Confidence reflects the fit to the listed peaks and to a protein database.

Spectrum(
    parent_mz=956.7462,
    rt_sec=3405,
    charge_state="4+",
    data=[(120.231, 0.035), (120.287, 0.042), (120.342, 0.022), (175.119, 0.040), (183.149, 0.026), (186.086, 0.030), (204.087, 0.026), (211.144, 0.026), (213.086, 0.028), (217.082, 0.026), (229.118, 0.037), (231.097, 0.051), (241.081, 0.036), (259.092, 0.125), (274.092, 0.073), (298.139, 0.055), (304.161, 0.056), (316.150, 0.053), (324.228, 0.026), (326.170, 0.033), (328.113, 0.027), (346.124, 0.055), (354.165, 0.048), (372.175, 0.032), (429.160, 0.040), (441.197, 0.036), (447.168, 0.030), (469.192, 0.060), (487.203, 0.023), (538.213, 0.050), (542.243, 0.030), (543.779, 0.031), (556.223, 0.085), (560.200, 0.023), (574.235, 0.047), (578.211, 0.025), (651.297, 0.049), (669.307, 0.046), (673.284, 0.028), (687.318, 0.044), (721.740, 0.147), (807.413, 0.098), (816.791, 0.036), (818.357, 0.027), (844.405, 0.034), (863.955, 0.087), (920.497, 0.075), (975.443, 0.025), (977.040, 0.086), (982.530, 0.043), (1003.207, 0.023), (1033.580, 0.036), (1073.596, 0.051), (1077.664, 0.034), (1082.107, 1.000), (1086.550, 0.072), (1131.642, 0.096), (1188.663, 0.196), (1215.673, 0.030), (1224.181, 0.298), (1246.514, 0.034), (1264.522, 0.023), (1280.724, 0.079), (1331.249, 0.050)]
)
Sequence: EELDSLMTDETIANVPILILGNKIDRPEAISEER
Confidence: 0.99
Competing matches: n/a
Matched intensity: 83%
Cleavages seen: 20 of 33
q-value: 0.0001
From protein: Small COPII coat GTPase SAR1B (SAR1B, Q9Y6B6)
Position in protein: 113-146
Taxon: Homo sapiens
Measured neutral mass: 3822.956 Da
Order taken from the database: T8-E10, G21-D25, R26-E32
Interpreted peaks: 1082.107 y19++, 1224.181 y22++, 1188.663 y21++, 721.740 y19+++, 259.092 b2, 807.413 y14++, 1131.642 y20++, 863.955 y15++, 977.040 y17++, 556.223 b5-H2O, 1280.724 y23++, 920.497 y16++, 1086.550 y9, 469.192 b4-H2O, 304.161 y2, 298.139 internal PEA, 346.124 internal TDE, 316.150 internal LDS, 1073.596 y19-NH3++, 231.097 a2, 1331.249 y24++, 354.165 b3-H2O, 574.235 b5, 669.307 b6-H2O, 687.318 b6, 175.119 y1, 229.118 internal LD, 1033.580 y18++, 241.081 b2-H2O, 1246.514 b11-H2O, 372.175 b3, 543.779 y9++, 186.086 internal AN, 1215.673 y22-NH3++, 447.168 internal TDET, 328.113 internal TDE-H2O, 818.357 b7, 183.149 internal PI-CO, 211.144 internal PI, 324.228 internal PIL, 217.082 internal TD, 1264.522 b11, 487.203 b4

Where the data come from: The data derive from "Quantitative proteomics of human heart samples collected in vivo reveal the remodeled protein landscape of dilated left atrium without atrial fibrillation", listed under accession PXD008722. Sample species: Homo sapiens. Sample details: material: right atrium biopsy; clinical group: mitral valve regurgitation; fraction: 12. Proteins were proteolysed with trypsin. Instrument: Q Exactive, HCD.